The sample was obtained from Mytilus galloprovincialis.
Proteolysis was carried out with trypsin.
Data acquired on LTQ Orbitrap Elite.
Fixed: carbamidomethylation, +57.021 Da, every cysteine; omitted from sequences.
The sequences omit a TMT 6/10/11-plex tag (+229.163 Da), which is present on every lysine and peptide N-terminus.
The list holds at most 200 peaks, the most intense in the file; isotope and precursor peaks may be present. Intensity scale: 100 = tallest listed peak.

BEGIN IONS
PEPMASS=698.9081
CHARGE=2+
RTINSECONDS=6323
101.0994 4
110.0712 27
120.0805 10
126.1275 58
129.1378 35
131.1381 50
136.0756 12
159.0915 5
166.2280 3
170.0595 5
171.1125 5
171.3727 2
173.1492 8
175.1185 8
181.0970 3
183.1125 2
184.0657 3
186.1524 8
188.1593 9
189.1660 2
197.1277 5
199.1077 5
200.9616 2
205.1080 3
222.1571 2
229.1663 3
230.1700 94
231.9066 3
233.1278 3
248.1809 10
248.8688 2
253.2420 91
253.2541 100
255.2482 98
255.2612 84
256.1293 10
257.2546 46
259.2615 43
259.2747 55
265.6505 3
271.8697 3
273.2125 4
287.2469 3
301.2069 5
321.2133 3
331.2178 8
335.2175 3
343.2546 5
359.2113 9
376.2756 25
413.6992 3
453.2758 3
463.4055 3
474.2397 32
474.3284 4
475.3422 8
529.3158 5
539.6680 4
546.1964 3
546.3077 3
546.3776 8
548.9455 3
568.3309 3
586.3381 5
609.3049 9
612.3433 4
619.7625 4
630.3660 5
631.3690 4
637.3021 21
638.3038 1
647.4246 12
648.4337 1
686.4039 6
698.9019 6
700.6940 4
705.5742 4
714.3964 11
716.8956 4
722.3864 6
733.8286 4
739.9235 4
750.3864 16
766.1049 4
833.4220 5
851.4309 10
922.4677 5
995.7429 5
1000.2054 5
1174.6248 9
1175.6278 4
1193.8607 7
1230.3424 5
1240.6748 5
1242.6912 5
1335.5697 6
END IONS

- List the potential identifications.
    EDYITAVK, probability 99%

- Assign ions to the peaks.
  - y1, 376.2756
- y2, 475.3422
- y3, 546.3776
- y4, 647.4246
- b1, 359.2113
- b2, 474.2397
- b3, 637.3021
- b4, 750.3864
- b5, 851.4309
- b6, 922.4677
- b5-H2O, 833.4220
- a1, 331.2178
- a3, 609.3049
- a4, 722.3864
- parent²⁺, 698.9019
- imm(Y), 136.0756
- tag ion, 230.1700
- tag reporter, 126.1275
- tag reporter, 129.1378
- tag reporter, 131.1381
- b3+i, 638.3038
- y4+i, 648.4337

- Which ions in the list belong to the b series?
  b1, b2, b3, b4, b5 and b6.

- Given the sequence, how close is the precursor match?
  We calculate m/z 698.9080, so the error is +0.1 ppm.

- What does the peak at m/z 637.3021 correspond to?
  The ion b3 accounts for m/z 637.3021: the first 3 residues (EDY), charge 1+.